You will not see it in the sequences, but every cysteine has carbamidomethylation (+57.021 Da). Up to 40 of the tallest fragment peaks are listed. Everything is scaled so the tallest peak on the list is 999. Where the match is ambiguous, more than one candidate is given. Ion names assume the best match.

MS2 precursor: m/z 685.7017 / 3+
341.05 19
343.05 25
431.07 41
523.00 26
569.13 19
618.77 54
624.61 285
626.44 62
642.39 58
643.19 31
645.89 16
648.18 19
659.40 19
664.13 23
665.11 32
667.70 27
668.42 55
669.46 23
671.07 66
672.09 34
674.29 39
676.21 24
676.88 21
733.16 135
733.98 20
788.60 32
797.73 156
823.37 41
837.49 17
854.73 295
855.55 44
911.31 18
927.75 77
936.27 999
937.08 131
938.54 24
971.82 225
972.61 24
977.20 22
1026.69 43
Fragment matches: 642.39 y5, 626.44 y10^2, 733.16 y12^2, 797.73 y13^2, 854.73 y14^2, 936.27 y15^2, 971.82 y16^2
Suggested sequence: LAYNENVFDEAFILRLK
Confidence: firm, 99%
Modified residues: none; Chemical formula: C96H147N23O27; Monoisotopic mass: 2054.0837 Da; Precursor mass error: -0.2 ppm; Share of listed intensity explained: 58%; Bonds covered: 7 of 16; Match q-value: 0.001; Observed mass: 2054.083 Da

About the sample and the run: The sample originates from Bacillus subtilis subsp. subtilis str. 168. Experimental condition: strain: 168 trp+; material: cells; extract: Lys-C digest; method: LTQ Orbitrap Elite, CID. The fragments were produced by CID. Fragment tolerance: 0.5 m/z.